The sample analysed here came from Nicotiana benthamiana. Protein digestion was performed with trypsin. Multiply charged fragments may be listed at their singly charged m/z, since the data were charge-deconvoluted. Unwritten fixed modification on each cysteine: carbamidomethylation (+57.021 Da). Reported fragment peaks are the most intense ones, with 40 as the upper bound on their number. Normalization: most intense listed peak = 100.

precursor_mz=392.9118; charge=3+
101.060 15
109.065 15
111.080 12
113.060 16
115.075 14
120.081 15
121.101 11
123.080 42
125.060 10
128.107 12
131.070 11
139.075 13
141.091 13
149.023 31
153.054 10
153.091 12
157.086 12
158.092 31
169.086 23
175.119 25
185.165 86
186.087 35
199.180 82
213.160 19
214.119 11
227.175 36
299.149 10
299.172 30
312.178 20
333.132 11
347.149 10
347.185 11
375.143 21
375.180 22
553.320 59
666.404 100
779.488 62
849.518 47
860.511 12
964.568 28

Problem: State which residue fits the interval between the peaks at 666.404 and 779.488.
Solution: The gap equals 113.084 and corresponds to leucine or isoleucine (L/I), which has a residue mass of 113.084.

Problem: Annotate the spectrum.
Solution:
- 175.119: y1
- 312.178: y2
- 553.320: y4
- 666.404: y5
- 779.488: y6
- 964.568: y8
- 213.160: b2
- 158.092: y1-NH3
- 185.165: a2
- 186.087: internal NA
- 199.180: internal LL-CO
- 214.119: internal VN
- 227.175: internal LL
- 299.172: internal NAL

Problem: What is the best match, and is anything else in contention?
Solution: LVNALLQLHR
Reliability: 99%

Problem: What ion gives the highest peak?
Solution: The peak at m/z 666.404 comes from y5, that is, the last 5 residues (LQLHR), charge 1+.